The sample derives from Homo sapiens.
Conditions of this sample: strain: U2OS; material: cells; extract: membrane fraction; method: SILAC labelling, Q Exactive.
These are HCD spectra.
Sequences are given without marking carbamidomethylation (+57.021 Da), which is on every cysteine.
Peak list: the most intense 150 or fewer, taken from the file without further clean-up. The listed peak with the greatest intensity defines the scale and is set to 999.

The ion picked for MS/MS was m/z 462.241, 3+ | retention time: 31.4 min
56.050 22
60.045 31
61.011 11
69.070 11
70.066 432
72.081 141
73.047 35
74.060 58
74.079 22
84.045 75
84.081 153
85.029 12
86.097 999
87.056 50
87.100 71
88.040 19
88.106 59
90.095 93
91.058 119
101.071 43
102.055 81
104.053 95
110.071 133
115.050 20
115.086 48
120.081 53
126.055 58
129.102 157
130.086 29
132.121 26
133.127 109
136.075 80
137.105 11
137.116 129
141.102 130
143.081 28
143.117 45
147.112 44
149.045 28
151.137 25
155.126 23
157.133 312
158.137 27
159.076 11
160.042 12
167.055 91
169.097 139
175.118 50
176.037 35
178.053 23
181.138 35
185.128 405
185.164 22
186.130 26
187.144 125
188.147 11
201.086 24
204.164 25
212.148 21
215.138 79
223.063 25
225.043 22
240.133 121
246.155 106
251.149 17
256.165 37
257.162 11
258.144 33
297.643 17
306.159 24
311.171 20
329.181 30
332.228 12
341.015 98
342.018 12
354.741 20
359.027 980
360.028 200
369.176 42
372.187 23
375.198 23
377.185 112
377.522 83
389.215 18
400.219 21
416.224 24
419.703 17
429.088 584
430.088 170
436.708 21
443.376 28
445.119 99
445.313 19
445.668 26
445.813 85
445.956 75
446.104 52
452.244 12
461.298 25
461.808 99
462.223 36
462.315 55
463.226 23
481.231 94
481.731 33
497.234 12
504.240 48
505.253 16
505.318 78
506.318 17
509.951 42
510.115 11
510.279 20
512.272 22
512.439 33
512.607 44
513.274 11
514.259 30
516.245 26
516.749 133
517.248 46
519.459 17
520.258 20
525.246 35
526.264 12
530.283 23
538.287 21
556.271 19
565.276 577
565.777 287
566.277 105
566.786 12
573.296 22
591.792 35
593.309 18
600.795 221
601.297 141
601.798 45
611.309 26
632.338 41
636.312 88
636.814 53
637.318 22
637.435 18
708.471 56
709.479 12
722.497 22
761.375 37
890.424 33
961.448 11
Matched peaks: 175.118: y1, 246.155: y2, 375.198: y3, 504.240: y4, 632.338: y5, 761.375: y6, 890.424: y7, 961.448: y8, 481.231: y8²⁺, 516.749: y9²⁺, 565.276: y10²⁺, 377.185: y10³⁺, 600.795: y11²⁺, 636.312: y12²⁺, 185.128: b2, 256.165: b3, 372.187: y6-H2O²⁺, 436.708: y7-H2O²⁺, 556.271: y10-H2O²⁺, 591.792: y11-H2O²⁺, 157.133: a2, 240.133: int(AAP), 311.171: int(AAPA), 369.176: int(PAAE), 70.066: immonium P, 84.045: immonium E-H2O, 84.081: immonium K-NH3, 86.097: immonium L/I, 102.055: immonium E, 87.100: immonium L/I+i, 158.137: a2+i, 186.130: b2+i, 377.522: y10³⁺+i, 481.731: y8²⁺+i, 517.248: y9²⁺+i, 565.777: y10²⁺+i, 566.277: y10²⁺+2i, 601.297: y11²⁺+i, 601.798: y11²⁺+2i, 636.814: y12²⁺+i, 637.318: y12²⁺+2i
Proposed sequence: LAAPAAEEKEEAR, probability 99%